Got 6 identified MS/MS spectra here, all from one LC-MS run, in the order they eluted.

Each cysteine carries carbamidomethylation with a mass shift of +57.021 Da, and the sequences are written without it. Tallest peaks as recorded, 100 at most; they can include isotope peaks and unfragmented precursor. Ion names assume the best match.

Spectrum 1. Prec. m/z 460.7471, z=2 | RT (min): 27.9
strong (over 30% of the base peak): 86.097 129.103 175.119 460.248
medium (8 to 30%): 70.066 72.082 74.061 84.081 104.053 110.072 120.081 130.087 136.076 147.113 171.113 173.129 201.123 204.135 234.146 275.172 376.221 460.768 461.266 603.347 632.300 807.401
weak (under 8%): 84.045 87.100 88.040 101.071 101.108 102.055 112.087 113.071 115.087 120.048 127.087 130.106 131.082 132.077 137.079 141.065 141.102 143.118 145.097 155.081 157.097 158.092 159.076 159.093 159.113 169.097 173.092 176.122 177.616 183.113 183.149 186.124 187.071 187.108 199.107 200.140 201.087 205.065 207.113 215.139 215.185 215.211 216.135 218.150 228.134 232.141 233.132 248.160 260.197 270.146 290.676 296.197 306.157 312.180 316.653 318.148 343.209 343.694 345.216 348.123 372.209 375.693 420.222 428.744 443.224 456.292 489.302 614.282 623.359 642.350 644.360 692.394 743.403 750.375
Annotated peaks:
147.113 → y1 +K
204.135 → y2 +G
275.172 → y3 +A
376.221 → y4 +T
489.302 → y5 +L
603.347 → y6 +N
750.375 → y7 +M(+15.99)
375.693 → y7²⁺
807.401 → y8 +G
171.113 → b2 +LG
318.148 → b3 +M(+15.99)
129.103 → y1-H2O
130.087 → y1-NH3
186.124 → y2-H2O
187.108 → y2-NH3
343.694 → y7-CH4SO²⁺
743.403 → y8-CH4SO
143.118 → a2
74.061 → immonium T
84.081 → immonium K-NH3
86.097 → immonium L/I
101.108 → immonium K
104.053 → immonium M
87.100 → immonium L/I isotope
130.106 → y1-H2O isotope
Candidates, best first: {"LGM(+15.99)NLTAGK": "almost certain"}
Elemental formula: C38H69N11O13S; Error: -0.1 ppm; Share of listed intensity explained: 39%; Cleavages seen: 8 of 8; Stretches of unproven order: none

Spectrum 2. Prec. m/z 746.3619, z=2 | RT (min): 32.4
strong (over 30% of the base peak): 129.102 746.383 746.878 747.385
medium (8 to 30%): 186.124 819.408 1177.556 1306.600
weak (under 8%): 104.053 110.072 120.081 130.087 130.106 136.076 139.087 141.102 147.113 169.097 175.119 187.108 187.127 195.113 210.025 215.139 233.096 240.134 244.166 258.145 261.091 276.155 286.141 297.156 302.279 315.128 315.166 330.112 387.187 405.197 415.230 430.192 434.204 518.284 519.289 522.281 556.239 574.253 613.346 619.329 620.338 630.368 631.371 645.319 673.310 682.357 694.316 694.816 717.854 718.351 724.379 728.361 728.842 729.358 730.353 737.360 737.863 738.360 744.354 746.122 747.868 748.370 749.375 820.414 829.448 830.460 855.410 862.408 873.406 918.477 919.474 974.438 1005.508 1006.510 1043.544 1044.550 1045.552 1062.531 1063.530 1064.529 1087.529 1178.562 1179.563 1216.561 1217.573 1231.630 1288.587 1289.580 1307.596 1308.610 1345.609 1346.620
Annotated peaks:
147.113 → y1 +K
276.155 → y2 +E
405.197 → y3 +E
518.284 → y4 +L
619.329 → y5 +T
748.370 → y6 +E
819.408 → y7 +A
918.477 → y8 +V
1005.508 → y9 +S
1062.531 → y10 +G
1177.556 → y11 +D
1306.600 → y12 +E
717.854 → y13²⁺ +K
186.124 → b2 +GK
315.166 → b3 +E
430.192 → b4 +D
673.310 → b7 +GSV
744.354 → b8 +A
974.438 → b10 +ET
1087.529 → b11 +L
1216.561 → b12 +E
1345.609 → b13 +E
129.102 → y1-H2O
130.087 → y1-NH3
258.145 → y2-H2O
387.187 → y3-H2O
1288.587 → y12-H2O
169.097 → b2-NH3
297.156 → b3-H2O
556.239 → b6-H2O
645.319 → a7
737.360 → parent-H2O²⁺
187.108 → int SV
215.139 → int TL
130.106 → y1-H2O isotope
187.127 → b2 isotope
519.289 → y4 isotope
620.338 → y5 isotope
718.351 → y13²⁺ isotope
737.863 → parent-H2O²⁺ isotope
738.360 → parent-H2O²⁺ 2nd isotope
749.375 → y6 isotope
820.414 → y7 isotope
919.474 → y8 isotope
1006.510 → y9 isotope
1063.530 → y10 isotope
1064.529 → y10 2nd isotope
1178.562 → y11 isotope
1179.563 → y11 2nd isotope
1217.573 → b12 isotope
1289.580 → y12-H2O isotope
1307.596 → y12 isotope
1308.610 → y12 2nd isotope
1346.620 → b13 isotope
Candidates, best first: {"GKEDGSVAETLEEK": "almost certain"}
Elemental formula: C61H102N16O27; Error: -0.5 ppm; Share of listed intensity explained: 45%; Cleavages seen: 13 of 13; Stretches of unproven order: none

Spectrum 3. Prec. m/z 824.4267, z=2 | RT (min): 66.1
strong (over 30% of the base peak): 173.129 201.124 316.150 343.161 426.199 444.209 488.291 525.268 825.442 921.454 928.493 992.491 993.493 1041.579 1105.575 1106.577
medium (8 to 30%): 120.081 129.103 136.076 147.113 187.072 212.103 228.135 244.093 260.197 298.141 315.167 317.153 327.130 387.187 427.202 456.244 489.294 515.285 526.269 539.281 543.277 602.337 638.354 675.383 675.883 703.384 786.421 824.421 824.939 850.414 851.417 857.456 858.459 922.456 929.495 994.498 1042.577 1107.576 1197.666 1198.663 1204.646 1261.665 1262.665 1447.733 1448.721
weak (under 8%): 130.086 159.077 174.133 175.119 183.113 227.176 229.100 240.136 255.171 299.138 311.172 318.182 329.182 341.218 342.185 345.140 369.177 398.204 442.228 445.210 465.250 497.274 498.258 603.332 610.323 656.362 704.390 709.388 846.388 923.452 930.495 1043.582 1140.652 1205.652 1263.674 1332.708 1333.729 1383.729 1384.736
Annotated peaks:
147.113 → y1 +K
260.197 → y2 +L
488.291 → y4 +PM
602.337 → y5 +N
703.384 → y6 +T
850.414 → y7 +M(+15.99)
921.454 → y8 +A
992.491 → y9 +A
1105.575 → y10 +L
1204.646 → y11 +V
1261.665 → y12 +G
1332.708 → y13 +A
1447.733 → y14 +D
201.124 → b2 +TV
316.150 → b3 +D
387.187 → b4 +A
444.209 → b5 +G
543.277 → b6 +V
656.362 → b7 +L
129.103 → y1-H2O
130.086 → y1-NH3
786.421 → y7-CH4SO
857.456 → y8-CH4SO
928.493 → y9-CH4SO
1041.579 → y10-CH4SO
1140.652 → y11-CH4SO
1197.666 → y12-CH4SO
1383.729 → y14-CH4SO
183.113 → b2-H2O
298.141 → b3-H2O
369.177 → b4-H2O
426.199 → b5-H2O
525.268 → b6-H2O
638.354 → b7-H2O
709.388 → b8-H2O
173.129 → a2
515.285 → a6
824.421 → parent²⁺
159.077 → int DA-CO
187.072 → int DA
212.103 → int NP
228.135 → int AGV
229.100 → int PM
244.093 → int DAG
341.218 → int AGVL
342.185 → int PML
343.161 → int VDAG
174.133 → a2 isotope
317.153 → b3 isotope
427.202 → b5-H2O isotope
445.210 → b5 isotope
489.294 → y4 isotope
526.269 → b6-H2O isotope
704.390 → y6 isotope
851.417 → y7 isotope
858.459 → y8-CH4SO isotope
922.456 → y8 isotope
923.452 → y8 2nd isotope
929.495 → y9-CH4SO isotope
930.495 → y9-CH4SO 2nd isotope
993.493 → y9 isotope
994.498 → y9 2nd isotope
1042.577 → y10-CH4SO isotope
1043.582 → y10-CH4SO 2nd isotope
1106.577 → y10 isotope
1107.576 → y10 2nd isotope
1198.663 → y12-CH4SO isotope
1205.652 → y11 isotope
1262.665 → y12 isotope
1263.674 → y12 2nd isotope
1384.736 → y14-CH4SO isotope
Candidates, best first: {"TVDAGVLAAM(+15.99)TNPMLK": "almost certain"}
Elemental formula: C70H122N18O23S2; Error: +1.0 ppm; Share of listed intensity explained: 83%; Cleavages seen: 13 of 15; Stretches of unproven order: T1-V2, P13-M14

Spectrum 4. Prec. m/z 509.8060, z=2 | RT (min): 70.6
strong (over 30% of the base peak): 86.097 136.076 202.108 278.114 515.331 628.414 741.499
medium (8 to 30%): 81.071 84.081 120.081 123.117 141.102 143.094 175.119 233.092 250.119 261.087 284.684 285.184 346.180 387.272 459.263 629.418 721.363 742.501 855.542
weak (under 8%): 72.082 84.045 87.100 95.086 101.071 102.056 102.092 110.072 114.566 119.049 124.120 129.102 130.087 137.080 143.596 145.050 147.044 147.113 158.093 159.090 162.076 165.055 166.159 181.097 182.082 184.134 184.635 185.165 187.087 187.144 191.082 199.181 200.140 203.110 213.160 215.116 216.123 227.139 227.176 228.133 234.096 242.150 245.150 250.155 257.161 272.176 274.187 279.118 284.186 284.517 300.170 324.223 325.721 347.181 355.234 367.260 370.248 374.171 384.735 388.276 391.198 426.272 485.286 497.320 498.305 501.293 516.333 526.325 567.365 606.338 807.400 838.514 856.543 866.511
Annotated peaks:
175.119 → y1 +R
274.187 → y2 +V
387.272 → y3 +L
515.331 → y4 +Q
628.414 → y5 +L
741.499 → y6 +I
855.542 → y7 +N
278.114 → b2 +YN
391.198 → b3 +I
158.093 → y1-NH3
257.161 → y2-NH3
370.248 → y3-NH3
497.320 → y4-H2O
498.305 → y4-NH3
838.514 → y7-NH3
261.087 → b2-NH3
374.171 → b3-NH3
250.119 → a2
501.293 → parent-NH3²⁺
185.165 → int LV-CO
199.181 → int IL-CO
200.140 → int NI-CO
213.160 → int LV
227.176 → int IL
228.133 → int NI
242.150 → int LQ
355.234 → int ILQ
72.082 → immonium V
84.045 → immonium Q-NH3
86.097 → immonium L/I
101.071 → immonium Q
136.076 → immonium Y
87.100 → immonium L/I isotope
137.080 → immonium Y isotope
279.118 → b2 isotope
388.276 → y3 isotope
516.333 → y4 isotope
629.418 → y5 isotope
742.501 → y6 isotope
856.543 → y7 isotope
Candidates, best first: {"YNILQLVR": "almost certain"}
Elemental formula: C47H79N13O12; Error: +0.3 ppm; Share of listed intensity explained: 62%; Cleavages seen: 7 of 7; Stretches of unproven order: none

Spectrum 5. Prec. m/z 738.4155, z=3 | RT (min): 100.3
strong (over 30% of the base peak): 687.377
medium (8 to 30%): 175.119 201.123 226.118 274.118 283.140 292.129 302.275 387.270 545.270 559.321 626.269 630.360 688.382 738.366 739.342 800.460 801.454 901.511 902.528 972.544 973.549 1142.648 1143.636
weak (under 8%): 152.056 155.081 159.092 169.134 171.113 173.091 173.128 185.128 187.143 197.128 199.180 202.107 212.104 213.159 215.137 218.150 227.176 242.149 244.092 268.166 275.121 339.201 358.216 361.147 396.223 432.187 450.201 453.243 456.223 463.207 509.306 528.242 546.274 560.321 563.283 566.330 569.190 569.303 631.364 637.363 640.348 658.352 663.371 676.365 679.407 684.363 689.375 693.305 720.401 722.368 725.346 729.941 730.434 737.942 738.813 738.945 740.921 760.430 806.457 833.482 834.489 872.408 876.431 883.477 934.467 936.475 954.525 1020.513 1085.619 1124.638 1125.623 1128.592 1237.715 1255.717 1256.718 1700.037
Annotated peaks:
175.119 → y1 +R
387.270 → y3 +LV
559.321 → y5 +GD
630.360 → y6 +A
687.377 → y7 +G
800.460 → y8 +I
901.511 → y9 +T
972.544 → y10 +A
1085.619 → y11 +L
1142.648 → y12 +G
1255.717 → y13 +L
740.921 → y15²⁺ +PQ
292.129 → b3 +GSF
450.201 → b5 +AS
563.283 → b6 +I
676.365 → b7 +L
1128.592 → b12
954.525 → y10-H2O
1124.638 → y12-H2O
1125.623 → y12-NH3
1237.715 → y13-H2O
760.430 → y16-H2O²⁺
274.118 → b3-H2O
432.187 → b5-H2O
545.270 → b6-H2O
658.352 → b7-H2O
155.081 → int GP
171.113 → int LG
173.091 → int AT
173.128 → int SI-CO
185.128 → int LA
187.143 → int TI-CO
197.128 → int TI-H2O
199.180 → int IL-CO
201.123 → int SI
213.159 → int LV
215.137 → int TI
226.118 → int PQ
227.176 → int IL
242.149 → int QL
244.092 → int AGD
268.166 → int LGP
283.140 → int GPQ
339.201 → int PQL
396.223 → int LGPQ
509.306 → int PQLGL
275.121 → b3-H2O isotope
546.274 → b6-H2O isotope
560.321 → y5 isotope
631.364 → y6 isotope
688.382 → y7 isotope
973.549 → y10 isotope
1256.718 → y13 isotope
Candidates, best first: {"GSFASILGPQLGLATIGAGDLVR": "almost certain"}
Elemental formula: C99H165N27O30; Error: +1.4 ppm; Share of listed intensity explained: 68%; Cleavages seen: 16 of 22; Stretches of unproven order: G1-F3, A4-S5, P9-Q10, G19-D20, L21-V22

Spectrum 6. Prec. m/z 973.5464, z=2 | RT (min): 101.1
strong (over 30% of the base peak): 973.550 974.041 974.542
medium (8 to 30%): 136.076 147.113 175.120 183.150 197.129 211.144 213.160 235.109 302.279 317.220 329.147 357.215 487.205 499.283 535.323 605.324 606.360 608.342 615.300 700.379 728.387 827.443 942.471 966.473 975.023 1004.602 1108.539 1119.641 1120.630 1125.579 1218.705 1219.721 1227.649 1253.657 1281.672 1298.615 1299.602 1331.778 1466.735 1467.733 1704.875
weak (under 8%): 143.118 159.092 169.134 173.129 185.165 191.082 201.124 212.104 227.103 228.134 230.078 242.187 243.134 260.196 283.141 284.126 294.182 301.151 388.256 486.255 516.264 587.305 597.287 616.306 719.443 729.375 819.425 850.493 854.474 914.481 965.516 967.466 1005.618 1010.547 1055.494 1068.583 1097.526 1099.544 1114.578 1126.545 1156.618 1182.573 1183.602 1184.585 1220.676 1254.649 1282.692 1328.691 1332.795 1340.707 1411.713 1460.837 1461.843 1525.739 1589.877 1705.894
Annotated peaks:
147.113 → y1 +K
260.196 → y2 +L
317.220 → y3 +G
388.256 → y4 +A
535.323 → y5 +F
606.360 → y6 +A
719.443 → y7 +L
1004.602 → y10 +ATL
1119.641 → y11 +D
1218.705 → y12 +V
1331.778 → y13 +I
1460.837 → y14 +E
1589.877 → y15 +E
1704.875 → y16 +D
242.187 → b2 +KL
357.215 → b3 +D
486.255 → b4 +E
615.300 → b5 +E
728.387 → b6 +I
827.443 → b7 +V
942.471 → b8 +D
1114.578 → b10 +AT
1227.649 → b11 +L
1340.707 → b12 +L
597.287 → b5-H2O
1097.526 → b10-NH3
605.324 → b11-H2O²⁺
587.305 → a5
914.481 → a8
973.550 → parent²⁺
487.205 → int LDEE
616.306 → b5 isotope
1461.843 → y14 isotope
Candidates, best first: {"KLDEEIVDATLLAFAGLK": "almost certain"}
Elemental formula: C89H148N20O28; Error: +0.5 ppm; Share of listed intensity explained: 37%; Cleavages seen: 15 of 17; Stretches of unproven order: K1-L2, A9-T10

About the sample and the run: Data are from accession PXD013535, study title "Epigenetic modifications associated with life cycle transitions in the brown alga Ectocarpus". The sample was sourced from Ectocarpus siliculosus. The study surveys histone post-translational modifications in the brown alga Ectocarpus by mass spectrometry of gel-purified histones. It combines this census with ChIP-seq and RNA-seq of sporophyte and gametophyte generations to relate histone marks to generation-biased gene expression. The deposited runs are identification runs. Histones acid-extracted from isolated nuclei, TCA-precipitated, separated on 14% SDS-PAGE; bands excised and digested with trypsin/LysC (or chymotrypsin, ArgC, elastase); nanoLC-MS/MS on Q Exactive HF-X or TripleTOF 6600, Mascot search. Sample conditions: strain: Ec32; material: histones from isolated nuclei; extract: acid-extracted histones, SDS-PAGE gel band, protease digest. Digestion was done with trypsin. Run on Q Exactive HF-X, fragmented with HCD.